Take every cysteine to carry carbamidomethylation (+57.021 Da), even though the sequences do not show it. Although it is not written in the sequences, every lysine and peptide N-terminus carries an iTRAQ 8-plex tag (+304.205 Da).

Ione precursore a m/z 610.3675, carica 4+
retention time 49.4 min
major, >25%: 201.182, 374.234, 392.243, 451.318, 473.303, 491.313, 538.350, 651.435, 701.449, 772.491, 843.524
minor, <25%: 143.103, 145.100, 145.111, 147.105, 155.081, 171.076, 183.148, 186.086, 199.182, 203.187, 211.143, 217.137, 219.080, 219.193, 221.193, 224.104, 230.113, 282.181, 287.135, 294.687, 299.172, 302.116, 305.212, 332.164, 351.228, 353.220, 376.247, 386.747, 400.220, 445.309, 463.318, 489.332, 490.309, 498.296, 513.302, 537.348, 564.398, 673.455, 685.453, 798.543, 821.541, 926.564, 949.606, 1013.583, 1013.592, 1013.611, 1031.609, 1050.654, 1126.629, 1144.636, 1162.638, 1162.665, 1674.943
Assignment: SVPLAATSMLITQGLISK
Conf.: 99%
PTMs: only the fixed ones
Share of listed intensity explained: 69%
Bond coverage: 14 of 17
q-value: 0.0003
Species: Mus musculus
Measured neutral mass: 2437.441 Da
Ions assigned:
mz,ion
451.318,y1
538.350,y2
651.435,y3
821.541,y5
949.606,y6
1050.654,y7
392.243,b1
491.313,b2
701.449,b4
772.491,b5
843.524,b6
1031.609,b8
1162.638,b9
1674.943,b14
473.303,b2-H2O
926.564,b7-H2O
1013.592,b8-H2O
1144.636,b9-H2O
463.318,a2
673.455,a4
183.148,internal PL-CO
186.086,internal QG
211.143,internal PL
219.080,internal SM
230.113,internal TQ
282.181,internal PLA
287.135,internal TQG
299.172,internal QGL
332.164,internal SML
353.220,internal PLAA
400.220,internal ITQG
305.212,intact tag

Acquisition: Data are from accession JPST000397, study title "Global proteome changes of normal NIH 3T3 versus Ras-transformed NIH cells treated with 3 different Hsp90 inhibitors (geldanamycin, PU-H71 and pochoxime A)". The sample analysed here came from Mus musculus. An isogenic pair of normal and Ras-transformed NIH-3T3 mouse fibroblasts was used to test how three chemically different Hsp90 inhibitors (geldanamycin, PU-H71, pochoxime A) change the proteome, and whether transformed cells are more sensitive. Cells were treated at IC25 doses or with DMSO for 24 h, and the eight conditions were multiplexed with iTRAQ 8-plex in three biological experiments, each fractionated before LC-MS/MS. Recorded for this sample: material: cultured fibroblast cells; time: 24 h treatment; medium: DMEM with 10% fetal bovine serum; mixed in run: normal NIH-3T3 and Ras-transformed NIH-3T3 cells treated with vehicle (DMSO), geldanamycin, PU-H71 or pochoxime A. Proteins were subjected to digestion with trypsin. MS instrument: TripleTOF 5600.